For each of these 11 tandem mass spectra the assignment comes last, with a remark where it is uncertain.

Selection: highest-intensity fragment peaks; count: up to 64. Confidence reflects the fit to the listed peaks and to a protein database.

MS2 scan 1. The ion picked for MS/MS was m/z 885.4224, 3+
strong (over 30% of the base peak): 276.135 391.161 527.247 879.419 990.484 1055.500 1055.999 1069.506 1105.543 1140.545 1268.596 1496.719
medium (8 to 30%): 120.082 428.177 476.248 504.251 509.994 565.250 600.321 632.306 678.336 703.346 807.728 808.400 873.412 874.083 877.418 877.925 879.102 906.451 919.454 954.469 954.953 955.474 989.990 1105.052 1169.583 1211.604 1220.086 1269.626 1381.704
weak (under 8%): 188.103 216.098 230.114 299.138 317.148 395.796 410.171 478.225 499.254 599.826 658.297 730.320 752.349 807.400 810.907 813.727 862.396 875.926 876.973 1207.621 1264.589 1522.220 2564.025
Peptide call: QSTQVMAASMSAFDPLKNQDEIN[Deamidated]K (0.50) / QSTQVMAASMSAFDPLKN[Deamidated]QDEINK (0.20) / QSTQVMAASMSAFDPLKNQ[Deamidated]DEINK (0.15)
Localization is not certain.
Assignments, taking the likeliest candidate: 1056.00 y19++, 879.42 precursor-H2O+++, 990.48 y18++, 527.25 b5-NH3+, 1105.54 y20++, 1220.09 y22++, 954.95 y17++, 428.18 b4-NH3+, 919.45 y16++, 600.32 y10++, 1169.58 y21++, 954.47 b18++, 120.08 F immonium, 216.10 b2+, 658.30 b6-NH3+, 813.73 y22+++, 730.32 y6-NH3+, 299.14 b3-H2O+, 875.93 y15++, 317.15 b3+, 188.10 a2+, 230.11 int. AAS

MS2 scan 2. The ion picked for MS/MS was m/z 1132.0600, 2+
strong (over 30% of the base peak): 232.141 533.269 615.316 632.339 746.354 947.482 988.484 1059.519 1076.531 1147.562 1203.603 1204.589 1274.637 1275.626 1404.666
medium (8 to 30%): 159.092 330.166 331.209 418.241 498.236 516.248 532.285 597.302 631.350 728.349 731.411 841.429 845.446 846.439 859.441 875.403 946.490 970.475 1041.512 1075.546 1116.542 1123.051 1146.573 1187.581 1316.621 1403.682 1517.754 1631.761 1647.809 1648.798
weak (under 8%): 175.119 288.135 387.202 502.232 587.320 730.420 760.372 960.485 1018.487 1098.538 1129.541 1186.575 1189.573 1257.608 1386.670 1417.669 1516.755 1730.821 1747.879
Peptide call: DITWVMLEAGAETDVVN[Deamidated]SVGR (0.75) / DITWVMLEAGAETDVVNSVGR as its M+1 isotope (0.15)
Deamidation and a 13C precursor both add about 1 Da.
Assignments, taking the likeliest candidate: 1204.59 y12+, 533.27 y5+, 1275.63 y13+, 1076.53 y10+, 232.14 y2+, 615.32 b5+, 988.48 b8+, 1404.67 y14+, 1059.52 b9+, 632.34 y6+, 947.48 y9+, 746.35 b6+, 1147.56 y11+, 859.44 b7+, 418.24 y4+, 1648.80 y16+, 1187.58 b11+, 498.24 b4-H2O+, 331.21 y3+, 516.25 b4+, 1116.54 b10+, 1517.75 y15+, 846.44 y8+, 1041.51 b9-H2O+, 731.41 y7+, 1123.05 precursor-H2O++, 970.48 b8-H2O+, 330.17 b3+, 841.43 b7-H2O+, 1631.76 b15+, 728.35 b6-H2O+, 1316.62 b12+, 159.09 W immonium, 597.30 b5-H2O+, 1747.88 y17+, 1730.82 b16+, 587.32 a5+, 960.49 a8+, 1098.54 b10-H2O+, 1186.58 y12-H2O+, 1386.67 y14-H2O+, 1257.61 y13-H2O+, 1417.67 b13+, 1129.54 y11-H2O+, 387.20 int. TWV, 175.12 y1+, 288.14 int. TW

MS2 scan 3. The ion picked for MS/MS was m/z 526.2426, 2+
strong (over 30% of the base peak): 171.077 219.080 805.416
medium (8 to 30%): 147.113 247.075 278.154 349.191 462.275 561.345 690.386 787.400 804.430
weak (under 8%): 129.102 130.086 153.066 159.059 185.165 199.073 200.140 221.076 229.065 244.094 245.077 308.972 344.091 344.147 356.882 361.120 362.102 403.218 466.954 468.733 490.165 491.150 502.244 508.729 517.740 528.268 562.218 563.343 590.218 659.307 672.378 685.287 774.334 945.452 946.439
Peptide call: DMN[Deamidated]EVLAMK (0.99)
Elemental formula: C43H74N10O16S2
Cleavages seen: 8 of 8
Assignments: 805.42 y7+, 219.08 a2+, 247.08 b2+, 690.39 y6+, 349.19 y3+, 561.35 y5+, 462.28 y4+, 278.15 y2+, 147.11 y1+, 787.40 y7-H2O+, 362.10 b3+, 245.08 int. N[Deamidated]E, 468.73 y8++, 229.07 b2-H2O+, 491.15 b4+, 344.15 int. N[Deamidated]EV, 672.38 y6-H2O+, 130.09 y1-NH3+, 590.22 b5+, 129.10 y1-H2O+, 774.33 b7+, 685.29 b6-H2O+, 562.22 a5+, 344.09 b3-H2O+

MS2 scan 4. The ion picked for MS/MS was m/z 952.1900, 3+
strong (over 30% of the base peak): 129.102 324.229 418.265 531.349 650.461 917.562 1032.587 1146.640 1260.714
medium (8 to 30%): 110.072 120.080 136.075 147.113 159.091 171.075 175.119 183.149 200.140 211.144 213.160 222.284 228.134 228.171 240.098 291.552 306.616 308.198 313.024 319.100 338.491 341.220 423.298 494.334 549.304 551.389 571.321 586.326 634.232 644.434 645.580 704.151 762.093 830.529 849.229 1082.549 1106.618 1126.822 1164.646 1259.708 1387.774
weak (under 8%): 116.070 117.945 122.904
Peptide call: KVPILVAQEGESSQQLNDSSVIISALK as its M+1 isotope (0.85) / another sequence or form (0.15)
Elemental formula: C124H213N33O43
Cleavages seen: 14 of 26
Assignments: 1146.64 y11+, 418.27 y4+, 129.10 y1-H2O+, 650.46 b6+, 324.23 int. PIL, 1260.71 y12+ iso1, 531.35 y5+, 1032.59 y10+, 917.56 y9+, 423.30 int. VPIL, 1387.77 y13+, 494.33 int. PILVA, 1259.71 y12+, 147.11 y1+, 830.53 y8+, 1164.65 b11+, 551.39 b5+, 211.14 b2-NH3+, 228.17 b2+, 228.13 int. LN, 644.43 y6+, 200.14 int. LN-CO, 213.16 int. LV, 308.20 b3-NH3+

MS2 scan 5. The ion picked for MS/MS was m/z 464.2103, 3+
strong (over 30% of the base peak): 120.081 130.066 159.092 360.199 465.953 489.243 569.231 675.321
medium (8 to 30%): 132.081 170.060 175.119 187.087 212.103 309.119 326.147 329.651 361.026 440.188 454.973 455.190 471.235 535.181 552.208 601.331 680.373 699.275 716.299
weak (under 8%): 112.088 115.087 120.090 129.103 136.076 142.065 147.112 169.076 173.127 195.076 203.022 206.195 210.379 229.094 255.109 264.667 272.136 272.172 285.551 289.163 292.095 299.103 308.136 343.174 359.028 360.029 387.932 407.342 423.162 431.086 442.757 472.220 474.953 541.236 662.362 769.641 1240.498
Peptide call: NPNNEFWEANR (0.99)
Elemental formula: C60H83N19O20
Cleavages seen: 9 of 10
Assignments: 159.09 W immonium, 489.24 y4+, 360.20 y3+, 120.08 F immonium, 675.32 y5+, 569.23 b5+, 471.24 y4-H2O+, 175.12 y1+, 716.30 b6+, 212.10 b2+, 552.21 b5-NH3+, 455.19 int. PNNE, 326.15 b3+, 699.28 b6-NH3+, 440.19 b4+, 329.65 y5-NH3++, 309.12 b3-NH3+, 272.14 y2-NH3+, 195.08 b2-NH3+, 229.09 int. NN, 472.22 y4-NH3+, 308.14 b3-H2O+, 343.17 y3-NH3+, 541.24 a5+, 289.16 y2+, 423.16 b4-NH3+, 112.09 R-NH3 immonium

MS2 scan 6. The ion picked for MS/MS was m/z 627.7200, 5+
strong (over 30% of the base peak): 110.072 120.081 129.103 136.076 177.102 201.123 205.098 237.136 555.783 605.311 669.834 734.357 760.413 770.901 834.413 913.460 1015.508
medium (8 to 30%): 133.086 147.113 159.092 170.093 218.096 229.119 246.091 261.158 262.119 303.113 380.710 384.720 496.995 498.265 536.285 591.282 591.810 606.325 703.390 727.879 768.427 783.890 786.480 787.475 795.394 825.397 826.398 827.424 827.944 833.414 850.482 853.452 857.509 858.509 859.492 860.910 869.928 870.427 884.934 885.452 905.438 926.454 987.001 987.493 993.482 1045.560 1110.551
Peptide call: VHPLAGQGVNMGFGDISSLAHHLSTAAFNGK as its M+1 isotope (0.75) / VHPLAGQGVN[Deamidated]MGFGDISSLAHHLSTAAFNGK (0.15)
Deamidation and a 13C precursor both add about 1 Da.
Assignments, taking the likeliest candidate: 120.08 F immonium, 760.41 b8+, 770.90 y15++, 913.46 y18++, 237.14 b2+, 129.10 y1-H2O+, 1015.51 y20++, 110.07 H immonium, 147.11 y1+, 795.39 y8+, 859.49 b9+, 262.12 int. GFG, 703.39 b7+, 380.71 b8++, 987.00 y19++, 1045.56 y10+, 536.29 y5+, 591.81 y11++, 303.11 int. NMG

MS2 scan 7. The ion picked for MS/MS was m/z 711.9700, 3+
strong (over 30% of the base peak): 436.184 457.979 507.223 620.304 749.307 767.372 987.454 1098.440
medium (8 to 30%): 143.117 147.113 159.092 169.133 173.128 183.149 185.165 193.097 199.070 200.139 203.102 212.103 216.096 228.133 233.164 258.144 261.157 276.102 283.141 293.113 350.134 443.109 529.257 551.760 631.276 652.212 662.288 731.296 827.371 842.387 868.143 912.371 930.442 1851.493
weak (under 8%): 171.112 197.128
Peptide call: [Acetyl]-M[Oxidation]QFESSSYEGYFLAC[Carbamidomethyl]EK (0.90)
Elemental formula: C94H132N20O33S2
Cleavages seen: 7 of 16
Assignments: 507.22 y4+, 767.37 y6+, 987.45 y8+, 620.30 y5+, 436.18 y3+, 930.44 y7+, 631.28 y10-H2O++, 233.16 int. FL-CO, 258.14 y2-H2O+, 350.13 int. YEG, 293.11 int. YE, 147.11 y1+, 261.16 int. FL

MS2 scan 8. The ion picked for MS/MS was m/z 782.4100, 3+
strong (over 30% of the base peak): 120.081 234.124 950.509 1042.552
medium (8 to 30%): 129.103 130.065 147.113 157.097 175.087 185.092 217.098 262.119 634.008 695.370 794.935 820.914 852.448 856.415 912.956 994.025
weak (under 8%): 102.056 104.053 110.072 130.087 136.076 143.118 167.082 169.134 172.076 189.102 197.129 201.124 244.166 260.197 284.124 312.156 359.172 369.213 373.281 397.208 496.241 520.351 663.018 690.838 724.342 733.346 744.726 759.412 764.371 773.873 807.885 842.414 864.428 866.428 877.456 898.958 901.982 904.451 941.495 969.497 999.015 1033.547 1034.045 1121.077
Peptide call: NFPSPVDAAFRQGHN[Deamidated]SVFLIK (0.60) / NFPSPVDAAFRQ[Deamidated]GHNSVFLIK (0.40)
Localization is not certain.
Assignments, taking the likeliest candidate: 234.12 a2+, 1042.55 y19++, 120.08 F immonium, 950.51 y17++, 185.09 int. PS, 262.12 b2+, 157.10 int. PS-CO, 994.03 y18++, 852.45 y15++, 129.10 y1-H2O+, 147.11 y1+, 695.37 y19+++, 794.94 y14++, 1034.05 y19-NH3++, 169.13 int. PV-CO, 130.09 y1-NH3+, 901.98 y16++, 520.35 y4+, 663.02 y18+++, 260.20 y2+, 373.28 y3+, 359.17 b3+, 110.07 H immonium, 1033.55 y19-H2O++, 167.08 int. PS-H2O, 312.16 int. PVD, 496.24 int. PSPVD, 197.13 int. PV, 759.41 y13++

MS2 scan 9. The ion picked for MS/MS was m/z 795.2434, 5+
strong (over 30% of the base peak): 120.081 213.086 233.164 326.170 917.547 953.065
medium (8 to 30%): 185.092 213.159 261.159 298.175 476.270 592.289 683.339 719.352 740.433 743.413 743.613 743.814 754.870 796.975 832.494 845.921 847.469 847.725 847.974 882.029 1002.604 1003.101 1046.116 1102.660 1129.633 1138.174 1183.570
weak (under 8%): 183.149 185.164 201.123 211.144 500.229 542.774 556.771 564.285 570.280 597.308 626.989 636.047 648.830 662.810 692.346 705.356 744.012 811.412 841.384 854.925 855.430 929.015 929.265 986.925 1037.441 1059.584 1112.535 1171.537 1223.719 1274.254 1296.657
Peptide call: LFPDIPIGYSGHETGIAISVAAVALGAKVLERHITLDK (0.90)
Elemental formula: C182H295N47O52
Cleavages seen: 15 of 37
Assignments: 213.09 int. PD, 233.16 a2+, 326.17 int. PDI, 953.07 y18++, 120.08 F immonium, 917.55 y17++, 1129.63 y33+++, 1046.12 y20++, 832.49 y15++, 882.03 y16++, 740.43 y13++, 261.16 b2+, 796.98 y14++, 1003.10 y19++ iso1, 185.09 int. PD-CO, 1002.60 y19++, 1138.17 y22++, 213.16 int. VL, 1102.66 y21++, 476.27 y4+, 1223.72 y10+, 183.15 int. IP-CO, 185.16 int. VL-CO, 1059.58 y31+++, 201.12 int. IS, 211.14 int. IP

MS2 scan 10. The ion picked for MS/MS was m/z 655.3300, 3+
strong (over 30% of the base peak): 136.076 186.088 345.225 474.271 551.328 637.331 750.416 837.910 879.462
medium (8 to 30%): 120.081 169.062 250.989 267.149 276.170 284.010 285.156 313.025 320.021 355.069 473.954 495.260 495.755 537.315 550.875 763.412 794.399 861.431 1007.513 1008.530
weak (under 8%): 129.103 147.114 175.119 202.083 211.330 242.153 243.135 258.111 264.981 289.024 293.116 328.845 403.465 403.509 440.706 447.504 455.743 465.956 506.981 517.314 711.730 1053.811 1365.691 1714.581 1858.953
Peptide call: GQVLNSDELQELYEGLR as its M+1 isotope (0.65) / GQVLN[Deamidated]SDELQELYEGLR (0.25)
Deamidation and a 13C precursor both add about 1 Da.
Assignments, taking the likeliest candidate: 637.33 y5+, 186.09 b2+, 879.46 y7+, 750.42 y6+, 474.27 y4+, 345.23 y3+, 136.08 Y immonium, 1007.51 y8+, 285.16 b3+, 169.06 b2-NH3+, 495.26 b5-NH3+, 267.15 b3-H2O+, 175.12 y1+, 293.12 int. YE, 202.08 int. NS, 243.14 int. EL, 258.11 int. QE, 242.15 int. LQ

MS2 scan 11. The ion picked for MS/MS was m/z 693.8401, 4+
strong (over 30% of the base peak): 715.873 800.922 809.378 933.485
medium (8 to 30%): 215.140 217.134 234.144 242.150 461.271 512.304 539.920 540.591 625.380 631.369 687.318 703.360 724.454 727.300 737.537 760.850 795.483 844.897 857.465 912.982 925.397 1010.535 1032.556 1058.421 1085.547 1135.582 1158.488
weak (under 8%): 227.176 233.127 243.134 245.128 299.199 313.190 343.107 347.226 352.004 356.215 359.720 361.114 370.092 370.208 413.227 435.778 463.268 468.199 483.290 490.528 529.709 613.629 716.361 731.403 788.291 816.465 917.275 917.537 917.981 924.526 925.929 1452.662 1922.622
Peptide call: KFHVIVAEC[Carbamidomethyl]APFC[Carbamidomethyl]QGHEMAVNLSK (0.99)
Elemental formula: C122H190N34O34S3
Cleavages seen: 15 of 23
Assignments: 809.38 y14++, 539.92 y14+++, 234.14 y2+, 687.32 y12++, 844.90 y15++, 760.85 y13++, 625.38 b5+, 512.30 b4+, 795.48 b7+, 461.27 y4+, 631.37 y6+, 1085.55 y10+, 724.45 b6+, 727.30 int. PFC[Carbamidomethyl]QGH, 924.53 b8+, 413.23 b3+, 313.19 b5++, 361.11 int. AEC[Carbamidomethyl], 343.11 int. AEC[Carbamidomethyl]-H2O, 347.23 y3+

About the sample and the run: Biological source: Homo sapiens. The peptides result from digestion with trypsin. Fragmented using HCD.